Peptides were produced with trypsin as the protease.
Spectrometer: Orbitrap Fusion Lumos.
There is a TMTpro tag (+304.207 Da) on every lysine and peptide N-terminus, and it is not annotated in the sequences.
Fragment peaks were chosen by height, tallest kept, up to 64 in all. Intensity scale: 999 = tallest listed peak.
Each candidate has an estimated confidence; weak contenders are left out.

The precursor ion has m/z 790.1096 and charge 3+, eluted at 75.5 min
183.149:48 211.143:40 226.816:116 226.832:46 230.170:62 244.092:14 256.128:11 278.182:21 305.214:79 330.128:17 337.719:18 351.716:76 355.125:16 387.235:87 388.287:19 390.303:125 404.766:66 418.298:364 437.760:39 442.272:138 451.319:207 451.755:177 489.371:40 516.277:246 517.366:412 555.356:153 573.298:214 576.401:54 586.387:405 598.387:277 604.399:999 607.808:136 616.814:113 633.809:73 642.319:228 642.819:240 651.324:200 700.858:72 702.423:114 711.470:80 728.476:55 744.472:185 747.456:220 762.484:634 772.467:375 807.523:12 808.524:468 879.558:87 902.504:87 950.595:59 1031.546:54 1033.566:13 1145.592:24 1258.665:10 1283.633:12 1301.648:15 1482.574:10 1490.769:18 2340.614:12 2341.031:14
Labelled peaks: y1 +K at 451.319 | y2 +F at 598.387 | y3 +L at 711.470 | y4 +P at 808.524 | y4²⁺ at 404.766 | y5 +A at 879.558 | y6 +A at 950.595 | b1 +H at 442.272 | b2 +I at 555.356 | b2²⁺ at 278.182 | b3 +F at 702.423 | b3²⁺ at 351.716 | b4²⁺ +A at 387.235 | b5 +E at 902.504 | b5²⁺ at 451.755 | b6 +E at 1031.546 | b6²⁺ at 516.277 | b7 +N at 1145.592 | b7²⁺ at 573.298 | b8²⁺ +S at 616.814 | b8-H2O²⁺ at 607.808 | b9-H2O at 1301.648 | b9-H2O²⁺ at 651.324 | b10-H2O²⁺ at 700.858 | AEE internal at 330.128 | tag ion at 305.214
Proposed peptide: HIFAEENSSVAAPLFK
Conf.: 99%
Modifications: only the fixed ones | Mass error: -0.6 ppm | Share of listed intensity explained: 40% | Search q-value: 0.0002 | Observed mass: 2367.307 Da | Residues whose order the peaks leave open: S9-V10